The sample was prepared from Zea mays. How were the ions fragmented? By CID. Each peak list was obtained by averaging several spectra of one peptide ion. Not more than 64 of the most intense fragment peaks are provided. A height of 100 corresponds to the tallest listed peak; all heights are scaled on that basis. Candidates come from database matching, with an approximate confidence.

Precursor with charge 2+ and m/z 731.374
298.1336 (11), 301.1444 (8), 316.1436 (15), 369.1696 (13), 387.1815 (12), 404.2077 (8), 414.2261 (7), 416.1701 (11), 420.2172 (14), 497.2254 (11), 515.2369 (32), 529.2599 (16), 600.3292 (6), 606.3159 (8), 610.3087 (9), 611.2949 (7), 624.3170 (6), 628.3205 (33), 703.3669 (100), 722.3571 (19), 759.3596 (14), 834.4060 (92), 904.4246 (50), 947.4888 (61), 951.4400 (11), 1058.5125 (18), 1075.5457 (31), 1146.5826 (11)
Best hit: VDTAQIMPSVSWK (99%)
Formula: C65H104N16O20S | Explained intensity: 86% | Backbone bonds with an ion: 8 of 12 | Stretches of unproven order: V1-D2, S9-V10, S11-K13
What each peak is:
298.1336: b3-H2O
301.1444: internal TAQ
316.1436: b3
369.1696: b4-H2O
387.1815: b4
414.2261: internal TAQI
416.1701: internal DTAQ
420.2172: y3
497.2254: b5-H2O
515.2369: b5
600.3292: a6
606.3159: y5
610.3087: b6-H2O
611.2949: b6-NH3
624.3170: y11++
628.3205: b6
703.3669: y6
722.3571: p-H2O++
759.3596: b7
834.4060: y7
947.4888: y8
1058.5125: y9-NH3
1075.5457: y9
1146.5826: y10